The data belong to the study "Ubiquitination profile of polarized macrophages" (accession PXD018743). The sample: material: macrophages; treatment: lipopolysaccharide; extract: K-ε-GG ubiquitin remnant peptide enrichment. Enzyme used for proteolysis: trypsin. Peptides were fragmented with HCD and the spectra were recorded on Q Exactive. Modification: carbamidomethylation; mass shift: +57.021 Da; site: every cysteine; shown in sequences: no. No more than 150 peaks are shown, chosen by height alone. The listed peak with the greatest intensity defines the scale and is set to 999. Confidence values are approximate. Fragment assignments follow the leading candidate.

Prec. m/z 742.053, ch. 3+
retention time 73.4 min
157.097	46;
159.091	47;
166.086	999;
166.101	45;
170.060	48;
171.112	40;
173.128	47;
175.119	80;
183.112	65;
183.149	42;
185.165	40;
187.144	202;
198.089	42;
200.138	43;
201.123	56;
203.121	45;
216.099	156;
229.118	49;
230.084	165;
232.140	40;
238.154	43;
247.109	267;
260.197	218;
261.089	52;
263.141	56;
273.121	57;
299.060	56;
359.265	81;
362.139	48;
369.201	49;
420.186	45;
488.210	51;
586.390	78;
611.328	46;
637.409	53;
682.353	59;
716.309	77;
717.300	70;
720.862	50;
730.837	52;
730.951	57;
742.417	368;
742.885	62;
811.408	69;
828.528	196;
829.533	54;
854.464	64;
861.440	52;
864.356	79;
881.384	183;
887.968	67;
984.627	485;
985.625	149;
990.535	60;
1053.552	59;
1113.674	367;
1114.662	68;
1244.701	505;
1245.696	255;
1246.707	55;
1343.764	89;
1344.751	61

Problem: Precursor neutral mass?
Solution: 2223.137 Da, calculated as (m/z − 1.00728) × 3.

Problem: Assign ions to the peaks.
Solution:
m/z 157.097: internal GV
m/z 183.112: b2-64
m/z 198.089: internal NT-18
m/z 216.099: internal NT
m/z 247.109: b2
m/z 260.197: y2
m/z 261.089: internal ME
m/z 273.121: internal NTG
m/z 359.265: y3
m/z 420.186: internal GSQF
m/z 586.390: y5
m/z 716.309: b7-18
m/z 717.300: b7-17
m/z 828.528: y6
m/z 829.533: y6 13C
m/z 864.356: b8-17
m/z 881.384: b8
m/z 984.627: y8
m/z 985.625: y8 13C
m/z 1113.674: y9
m/z 1244.701: y10
m/z 1245.696: y10 13C
m/z 1246.707: y10 13C2
m/z 1343.764: y11

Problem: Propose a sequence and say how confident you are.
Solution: VM(ox)NTGSQFVMEGVK(gg)NLVLK
Match confidence: 99%